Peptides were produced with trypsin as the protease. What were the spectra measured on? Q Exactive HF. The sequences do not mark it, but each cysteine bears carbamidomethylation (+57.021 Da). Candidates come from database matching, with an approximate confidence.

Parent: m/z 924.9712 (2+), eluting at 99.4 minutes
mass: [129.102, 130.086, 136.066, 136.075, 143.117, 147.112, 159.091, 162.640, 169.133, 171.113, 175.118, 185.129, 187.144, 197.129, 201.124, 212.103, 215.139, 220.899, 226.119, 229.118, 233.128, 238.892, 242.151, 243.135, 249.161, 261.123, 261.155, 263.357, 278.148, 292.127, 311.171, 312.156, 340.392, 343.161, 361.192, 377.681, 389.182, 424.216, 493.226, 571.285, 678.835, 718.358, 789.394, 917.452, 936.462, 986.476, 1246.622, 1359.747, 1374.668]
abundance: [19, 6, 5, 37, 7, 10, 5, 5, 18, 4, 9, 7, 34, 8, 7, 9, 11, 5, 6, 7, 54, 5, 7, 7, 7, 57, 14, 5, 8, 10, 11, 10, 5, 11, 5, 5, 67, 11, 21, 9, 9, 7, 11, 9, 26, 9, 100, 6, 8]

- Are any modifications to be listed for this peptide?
  Modifications to report: none.

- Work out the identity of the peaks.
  {"y1": 147.112, "y2": 261.155, "y3": 424.216, "y4": 571.285, "y5": 718.358, "y6": 789.394, "y7": 936.462, "y10": 1246.622, "y11": 1374.668, "b2": 215.139, "y1-H2O": 129.102, "y1-NH3": 130.086, "b2-H2O": 197.129, "a2": 187.144, "internal PN": 212.103, "internal QP": 226.119, "internal PY-CO": 233.128, "internal PY": 261.123, "internal YQ": 292.127, "internal PNV": 311.171, "internal PYQ": 389.182, "imm Y": 136.075}

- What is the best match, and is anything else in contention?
  TIPYQPNVFAFFYNK
Estimated confidence: near certain